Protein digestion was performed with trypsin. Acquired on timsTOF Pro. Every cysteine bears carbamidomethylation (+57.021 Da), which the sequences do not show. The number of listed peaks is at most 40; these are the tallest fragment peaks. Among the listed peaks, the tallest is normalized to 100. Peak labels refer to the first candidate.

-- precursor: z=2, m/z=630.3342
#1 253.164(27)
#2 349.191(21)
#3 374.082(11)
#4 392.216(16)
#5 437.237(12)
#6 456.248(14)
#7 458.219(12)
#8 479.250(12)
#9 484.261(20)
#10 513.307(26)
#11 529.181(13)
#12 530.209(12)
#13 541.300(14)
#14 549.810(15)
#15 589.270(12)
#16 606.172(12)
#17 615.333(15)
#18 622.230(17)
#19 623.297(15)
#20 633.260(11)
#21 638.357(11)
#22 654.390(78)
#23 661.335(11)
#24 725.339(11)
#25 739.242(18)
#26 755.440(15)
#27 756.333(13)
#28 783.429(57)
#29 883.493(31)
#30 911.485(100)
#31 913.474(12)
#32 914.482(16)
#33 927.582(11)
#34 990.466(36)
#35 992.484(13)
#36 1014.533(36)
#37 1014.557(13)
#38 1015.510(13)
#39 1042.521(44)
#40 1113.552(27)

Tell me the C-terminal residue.
Lysine, symbol K.

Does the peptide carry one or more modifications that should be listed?
Negative.

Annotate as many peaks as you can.
911.485 b8 | 654.390 b6 | 783.429 b7 | 1042.521 b9 | 1014.533 a9 | 990.466 y9 | 883.493 a8 | 1113.552 b10 | 253.164 b2-17 | 513.307 a5 | 349.191 y3 | 392.216 b7^2+ | 541.300 b5 | 456.248 b8^2+ | 458.219 internal-SLEQ | 589.270 y5-17

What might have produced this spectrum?
IRPSSLEQMAK 0.99

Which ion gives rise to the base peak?
At m/z 911.485 the ion is b8, which denotes the first 8 residues (IRPSSLEQ), charge 1+.